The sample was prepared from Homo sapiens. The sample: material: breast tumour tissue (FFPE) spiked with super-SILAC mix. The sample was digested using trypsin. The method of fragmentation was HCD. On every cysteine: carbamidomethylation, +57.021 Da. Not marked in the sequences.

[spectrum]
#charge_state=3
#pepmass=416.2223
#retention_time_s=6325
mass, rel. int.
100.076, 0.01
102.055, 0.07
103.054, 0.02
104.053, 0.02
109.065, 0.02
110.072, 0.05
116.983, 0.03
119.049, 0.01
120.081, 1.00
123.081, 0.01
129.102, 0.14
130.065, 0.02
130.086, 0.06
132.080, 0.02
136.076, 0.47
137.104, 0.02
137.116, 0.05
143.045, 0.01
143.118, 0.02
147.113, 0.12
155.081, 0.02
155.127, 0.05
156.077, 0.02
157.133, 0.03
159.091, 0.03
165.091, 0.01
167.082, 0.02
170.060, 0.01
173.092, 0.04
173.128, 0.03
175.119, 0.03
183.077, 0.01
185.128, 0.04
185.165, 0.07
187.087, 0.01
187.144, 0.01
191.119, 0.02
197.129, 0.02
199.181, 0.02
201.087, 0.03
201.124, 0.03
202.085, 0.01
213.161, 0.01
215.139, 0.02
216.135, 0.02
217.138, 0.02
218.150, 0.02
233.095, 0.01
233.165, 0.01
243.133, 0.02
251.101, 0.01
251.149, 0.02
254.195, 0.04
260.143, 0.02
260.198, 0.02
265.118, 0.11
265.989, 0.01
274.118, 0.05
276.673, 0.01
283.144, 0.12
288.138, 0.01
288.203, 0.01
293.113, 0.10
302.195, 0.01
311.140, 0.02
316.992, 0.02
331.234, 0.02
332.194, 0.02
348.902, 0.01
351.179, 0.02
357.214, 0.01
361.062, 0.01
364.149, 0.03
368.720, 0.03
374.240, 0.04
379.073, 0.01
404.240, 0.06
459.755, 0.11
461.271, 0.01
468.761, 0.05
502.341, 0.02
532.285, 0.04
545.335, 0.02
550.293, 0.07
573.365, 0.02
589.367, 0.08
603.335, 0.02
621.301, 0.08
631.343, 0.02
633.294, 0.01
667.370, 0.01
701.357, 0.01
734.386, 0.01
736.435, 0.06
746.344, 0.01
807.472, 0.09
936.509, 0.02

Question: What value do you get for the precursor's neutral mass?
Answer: M = (m/z − 1.00728) × 3 = 1245.645 Da.

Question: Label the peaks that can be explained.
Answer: y1 +K = 147.113; y2 +L = 260.198; y3 +N = 374.240; y5 +SK = 589.367; y6 +F = 736.435; y6++ = 368.720; y7 +A = 807.472; y7++ = 404.240; y8 +E = 936.509; y8++ = 468.761; y9++ +Y = 550.293; b2 +FY = 311.140; y1-H2O = 129.102; y1-NH3 = 130.086; y3-NH3 = 357.214; y8-H2O++ = 459.755; a2 = 283.144; EA-CO internal = 173.092; EA-H2O internal = 183.077; EA internal = 201.087; SK internal = 216.135; YE-CO internal = 265.118; YE internal = 293.113; YEA internal = 364.149; immonium E = 102.055; immonium F = 120.081; immonium Y = 136.076

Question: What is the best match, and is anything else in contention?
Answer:
1. FYEAFSKNLK: 0.99

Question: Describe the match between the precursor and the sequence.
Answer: Calculated m/z: 416.2204; error: +4.6 ppm.

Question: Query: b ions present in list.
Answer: b2.

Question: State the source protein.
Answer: Heat shock protein HSP 90-beta (HSP90AB1, P08238), residues 429 to 438.